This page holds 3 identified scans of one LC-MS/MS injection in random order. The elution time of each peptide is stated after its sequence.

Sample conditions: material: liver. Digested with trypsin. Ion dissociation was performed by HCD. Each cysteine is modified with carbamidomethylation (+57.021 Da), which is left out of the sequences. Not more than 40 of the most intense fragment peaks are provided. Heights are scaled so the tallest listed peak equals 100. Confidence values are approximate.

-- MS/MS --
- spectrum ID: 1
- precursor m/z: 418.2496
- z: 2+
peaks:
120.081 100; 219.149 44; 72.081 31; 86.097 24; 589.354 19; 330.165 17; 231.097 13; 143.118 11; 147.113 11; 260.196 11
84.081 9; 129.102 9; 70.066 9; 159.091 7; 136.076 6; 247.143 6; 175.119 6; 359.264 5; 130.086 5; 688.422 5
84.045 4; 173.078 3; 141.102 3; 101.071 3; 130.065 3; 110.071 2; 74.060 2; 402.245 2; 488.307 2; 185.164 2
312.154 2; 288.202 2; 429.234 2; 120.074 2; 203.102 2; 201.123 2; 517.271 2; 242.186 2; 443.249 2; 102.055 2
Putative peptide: FVTEVIK, 0.99
Peak labels: 147.113 (y1 +K), 260.196 (y2 +I), 359.264 (y3 +V), 488.307 (y4 +E), 589.354 (y5 +T), 688.422 (y6 +V), 247.143 (b2 +FV), 129.102 (y1-18), 130.086 (y1-17), 242.186 (y2-18), 219.149 (a2), 201.123 (int. VT), 203.102 (int. TE-28), 231.097 (int. TE), 312.154 (int. VTE-18), 330.165 (int. VTE), 429.234 (int. VTEV), 443.249 (int. TEVI), 72.081 (immonium V), 74.060 (immonium T), 84.045 (immonium E-18), 84.081 (immonium K-17), 86.097 (immonium L/I), 102.055 (immonium E), 120.081 (immonium F)
Retention time: 32.8 min

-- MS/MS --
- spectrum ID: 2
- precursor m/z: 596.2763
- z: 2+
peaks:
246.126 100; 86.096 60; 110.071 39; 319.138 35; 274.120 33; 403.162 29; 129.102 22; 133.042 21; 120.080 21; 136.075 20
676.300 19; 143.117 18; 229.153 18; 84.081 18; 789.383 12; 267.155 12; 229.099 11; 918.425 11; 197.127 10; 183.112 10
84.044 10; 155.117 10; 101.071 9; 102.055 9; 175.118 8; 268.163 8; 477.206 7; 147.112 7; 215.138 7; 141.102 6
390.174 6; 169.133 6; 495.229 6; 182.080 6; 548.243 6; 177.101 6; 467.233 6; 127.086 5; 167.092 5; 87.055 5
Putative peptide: CLELGAASAHY, 0.99
Peak labels: 182.080 (y1 +Y), 319.138 (y2 +H), 390.174 (y3 +A), 477.206 (y4 +S), 548.243 (y5 +A), 676.300 (y7 +GA), 789.383 (y8 +L), 918.425 (y9 +E), 274.120 (b2 +CL), 403.162 (b3 +E), 133.042 (a1), 246.126 (a2), 84.044 (immonium E-18), 86.096 (immonium L/I), 102.055 (immonium E), 110.071 (immonium H), 136.075 (immonium Y)
Retention time: 36.6 min

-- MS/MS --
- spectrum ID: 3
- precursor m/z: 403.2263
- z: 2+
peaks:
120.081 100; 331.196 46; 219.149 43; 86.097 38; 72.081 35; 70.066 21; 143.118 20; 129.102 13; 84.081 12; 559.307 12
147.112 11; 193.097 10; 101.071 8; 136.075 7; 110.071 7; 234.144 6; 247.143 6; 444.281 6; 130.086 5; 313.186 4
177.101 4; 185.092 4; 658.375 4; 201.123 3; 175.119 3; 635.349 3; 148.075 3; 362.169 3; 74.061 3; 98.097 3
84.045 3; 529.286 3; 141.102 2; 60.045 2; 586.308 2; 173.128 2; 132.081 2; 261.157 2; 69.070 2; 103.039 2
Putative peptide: FVDIPSK, 0.99
Peak labels: 147.112 (y1 +K), 234.144 (y2 +S), 331.196 (y3 +P), 444.281 (y4 +I), 559.307 (y5 +D), 658.375 (y6 +V), 247.143 (b2 +FV), 362.169 (b3 +D), 129.102 (y1-18), 130.086 (y1-17), 313.186 (y3-18), 219.149 (a2), 185.092 (int. PS), 60.045 (immonium S), 70.066 (immonium P), 72.081 (immonium V), 84.081 (immonium K-17), 86.097 (immonium L/I), 120.081 (immonium F)
Retention time: 30.7 min